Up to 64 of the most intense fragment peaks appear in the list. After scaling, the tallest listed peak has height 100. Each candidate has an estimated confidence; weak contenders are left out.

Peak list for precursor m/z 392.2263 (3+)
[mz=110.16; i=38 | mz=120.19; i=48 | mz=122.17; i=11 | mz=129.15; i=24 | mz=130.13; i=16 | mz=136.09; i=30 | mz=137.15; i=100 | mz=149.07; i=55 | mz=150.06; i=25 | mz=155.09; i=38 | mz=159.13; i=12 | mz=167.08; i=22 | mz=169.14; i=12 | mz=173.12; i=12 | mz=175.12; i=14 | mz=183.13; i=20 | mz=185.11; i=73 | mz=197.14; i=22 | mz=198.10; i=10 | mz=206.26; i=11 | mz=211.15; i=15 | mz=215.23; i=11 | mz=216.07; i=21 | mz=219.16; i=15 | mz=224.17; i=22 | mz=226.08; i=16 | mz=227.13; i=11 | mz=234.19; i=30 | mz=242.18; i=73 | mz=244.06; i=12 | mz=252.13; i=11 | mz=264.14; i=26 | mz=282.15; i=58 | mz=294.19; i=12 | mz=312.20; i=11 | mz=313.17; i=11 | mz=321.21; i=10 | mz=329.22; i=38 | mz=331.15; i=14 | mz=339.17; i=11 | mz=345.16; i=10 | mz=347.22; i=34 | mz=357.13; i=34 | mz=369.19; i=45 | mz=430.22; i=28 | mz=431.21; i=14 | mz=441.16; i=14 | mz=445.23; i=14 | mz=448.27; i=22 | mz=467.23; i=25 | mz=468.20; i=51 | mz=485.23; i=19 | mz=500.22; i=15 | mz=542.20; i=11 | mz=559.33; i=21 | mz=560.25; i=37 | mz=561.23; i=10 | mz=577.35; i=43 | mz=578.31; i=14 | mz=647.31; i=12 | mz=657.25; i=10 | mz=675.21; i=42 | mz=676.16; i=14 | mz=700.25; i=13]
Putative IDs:
1) K[Label:13C(6)15N(2)]PITEIQDSK[Label:13C(6)15N(2)] (confidence 0.99)
Modifications: a heavy SILAC label on K1 and a heavy SILAC label on K10 | Monoisotopic mass: 1173.6576 Da | Precursor mass error: -0.5 ppm | Species: Homo sapiens
Annotated peaks: 137.15 = y1-H2O | 155.09 = y1 | 224.17 = y2-H2O | 234.19 = b2 | 242.18 = y2 | 329.22 = b3-H2O | 339.17 = y3-H2O | 347.22 = b3 | 357.13 = y3 | 448.27 = b4 | 467.23 = b8^2 or y4-H2O | 485.23 = y4 | 559.33 = b5-H2O | 577.35 = b5 | 578.31 = b5 13C

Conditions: The sample was obtained from Homo sapiens. Recorded on Orbitrap Fusion. Low-resolution MS/MS; allow 0.5 m/z on fragment masses.